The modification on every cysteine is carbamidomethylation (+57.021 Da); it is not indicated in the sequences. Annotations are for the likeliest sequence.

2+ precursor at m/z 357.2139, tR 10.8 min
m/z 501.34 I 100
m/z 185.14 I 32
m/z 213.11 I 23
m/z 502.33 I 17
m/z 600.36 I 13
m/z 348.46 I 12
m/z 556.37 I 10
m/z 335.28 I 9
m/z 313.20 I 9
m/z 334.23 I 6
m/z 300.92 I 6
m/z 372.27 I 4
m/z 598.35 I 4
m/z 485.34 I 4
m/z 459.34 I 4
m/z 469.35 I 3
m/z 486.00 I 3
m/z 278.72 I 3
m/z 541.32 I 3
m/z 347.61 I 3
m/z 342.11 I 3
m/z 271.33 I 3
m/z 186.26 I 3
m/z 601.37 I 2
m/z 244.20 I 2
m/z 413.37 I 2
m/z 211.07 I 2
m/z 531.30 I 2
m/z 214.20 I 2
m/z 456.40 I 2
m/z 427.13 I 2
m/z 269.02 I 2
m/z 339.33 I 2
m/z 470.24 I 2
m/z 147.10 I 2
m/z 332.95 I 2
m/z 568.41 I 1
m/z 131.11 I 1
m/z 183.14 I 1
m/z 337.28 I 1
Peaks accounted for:
  244.20 y2 +PK
  372.27 y4 +AG
  501.34 y5 +E
  600.36 y6 +V
  213.11 b2 +LV
  342.11 b3 +E
  413.37 b4 +A
  185.14 a2
  348.46 precursor-H2O^2
  502.33 y5 13C
  601.37 y6 13C
Sequences that fit:
#1 LVEAGPK 0.99
Mods: none | Elemental formula: C32H56N8O10 | Intensity explained: 69% | Backbone bonds with an ion: 5 of 6 | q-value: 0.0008 | Protein: NADH dehydrogenase-like protein YjlD (yjlD, P80861) | Species: Bacillus subtilis | Residues whose order the peaks leave open: P6-K7

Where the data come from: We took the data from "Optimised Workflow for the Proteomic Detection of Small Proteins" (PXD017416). Species of origin: Bacillus subtilis subsp. subtilis str. 168. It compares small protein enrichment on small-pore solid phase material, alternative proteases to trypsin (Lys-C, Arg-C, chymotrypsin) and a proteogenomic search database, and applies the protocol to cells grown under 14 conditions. The enzyme used for digestion was trypsin. Ion dissociation was performed by CID. Fragments were measured at unit resolution, so match them within 0.5 m/z.